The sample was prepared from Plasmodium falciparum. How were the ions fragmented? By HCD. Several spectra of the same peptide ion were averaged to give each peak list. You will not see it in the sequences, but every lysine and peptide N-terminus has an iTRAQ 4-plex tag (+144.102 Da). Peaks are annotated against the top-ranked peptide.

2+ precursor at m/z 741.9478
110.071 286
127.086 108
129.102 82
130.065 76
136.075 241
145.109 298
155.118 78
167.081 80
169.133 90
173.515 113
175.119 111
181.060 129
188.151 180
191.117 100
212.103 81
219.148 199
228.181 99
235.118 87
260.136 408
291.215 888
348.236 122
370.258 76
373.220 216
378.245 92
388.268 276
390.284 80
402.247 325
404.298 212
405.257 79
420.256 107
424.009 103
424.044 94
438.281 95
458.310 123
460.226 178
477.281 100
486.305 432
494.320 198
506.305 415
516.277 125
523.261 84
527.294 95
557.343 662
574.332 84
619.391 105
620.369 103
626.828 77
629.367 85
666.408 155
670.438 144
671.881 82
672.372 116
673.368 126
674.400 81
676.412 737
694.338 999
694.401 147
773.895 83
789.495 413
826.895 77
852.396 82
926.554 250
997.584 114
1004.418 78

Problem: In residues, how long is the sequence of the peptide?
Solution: Its length is 11 residues.

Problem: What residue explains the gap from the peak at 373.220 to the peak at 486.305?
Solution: Delta = 113.085; match: leucine or isoleucine (L/I) (residue mass 113.084).

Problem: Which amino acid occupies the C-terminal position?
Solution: Lysine, i.e. K.

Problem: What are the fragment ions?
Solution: 110.071: imm(H), 145.109: cleaved tag, 260.136: b1, 291.215: y1, 373.220: b2, 402.247: y2-17, 458.310: a3, 486.305: b3, 506.305: y3, 557.343: b4, 619.391: y4, 666.408: a5, 676.412: y5, 694.401: b5, 789.495: y6, 926.554: y7, 997.584: y8

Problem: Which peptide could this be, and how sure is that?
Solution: DILAHLGLSQK - 0.99

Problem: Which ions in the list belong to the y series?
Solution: y1, y3, y4, y5, y6, y7 and y8.